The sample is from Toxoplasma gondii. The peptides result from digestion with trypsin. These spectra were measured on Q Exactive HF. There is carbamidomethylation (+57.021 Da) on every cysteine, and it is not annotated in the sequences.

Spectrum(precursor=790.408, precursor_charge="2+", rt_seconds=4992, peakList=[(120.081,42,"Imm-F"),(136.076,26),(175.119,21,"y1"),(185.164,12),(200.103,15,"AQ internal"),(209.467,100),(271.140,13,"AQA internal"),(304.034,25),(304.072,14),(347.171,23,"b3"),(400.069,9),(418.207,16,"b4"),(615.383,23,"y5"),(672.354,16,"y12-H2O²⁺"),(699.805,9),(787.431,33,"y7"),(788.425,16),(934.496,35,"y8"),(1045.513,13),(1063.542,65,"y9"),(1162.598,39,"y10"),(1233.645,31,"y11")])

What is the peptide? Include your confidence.
FAQAVEFGDLLVDR (almost certain)

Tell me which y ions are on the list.
y1, y5, y7, y8, y9, y10 and y11.

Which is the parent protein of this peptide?
PCI domain-containing protein (TGME49_292220, S8G8Q2), residues 181 to 194.

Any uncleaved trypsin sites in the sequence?
No.

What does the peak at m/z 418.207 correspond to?
You are looking at b4 at m/z 418.207, which corresponds to the first 4 residues (FAQA), charge 1+.